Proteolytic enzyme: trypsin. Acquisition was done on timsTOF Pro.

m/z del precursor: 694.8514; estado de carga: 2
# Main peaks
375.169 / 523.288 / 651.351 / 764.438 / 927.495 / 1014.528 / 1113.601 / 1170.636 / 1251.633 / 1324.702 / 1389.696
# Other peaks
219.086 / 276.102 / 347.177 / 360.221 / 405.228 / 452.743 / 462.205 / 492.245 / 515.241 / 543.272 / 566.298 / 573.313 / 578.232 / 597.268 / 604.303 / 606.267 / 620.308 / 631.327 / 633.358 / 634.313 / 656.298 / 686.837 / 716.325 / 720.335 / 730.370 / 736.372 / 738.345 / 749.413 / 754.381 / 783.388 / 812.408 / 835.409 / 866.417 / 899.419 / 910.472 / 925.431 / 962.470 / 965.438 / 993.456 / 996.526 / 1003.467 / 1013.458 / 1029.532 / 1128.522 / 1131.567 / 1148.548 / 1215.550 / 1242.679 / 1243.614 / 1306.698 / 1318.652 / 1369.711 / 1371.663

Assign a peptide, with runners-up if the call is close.
M[Oxidation]AGVSYLQYVNK, very high

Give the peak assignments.
b3 (276.10), a4 (347.18), y3 (360.22), b4 (375.17), b5 (462.21), int SYLQ (492.25), y4 (523.29), y5-NH3 (634.31), y5 (651.35), b7-H2O (720.34), b7 (738.35), y6 (764.44), b8 (866.42), y7-NH3 (910.47), y7 (927.50), y8-H2O (996.53), y8 (1014.53), y9 (1113.60), b10 (1128.52), y10 (1170.64)

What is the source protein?
ATP synthase subunit epsilon, mitochondrial (L914_10924, W2L0Q9), residues 11 to 22.

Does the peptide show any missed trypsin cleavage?
Missed sites: 0.

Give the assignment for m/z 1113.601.
That's y9 at m/z 1113.601, in other words the last 9 residues (VSYLQYVNK), charge 1+.

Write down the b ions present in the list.
b3, b4, b5, b7, b8 and b10.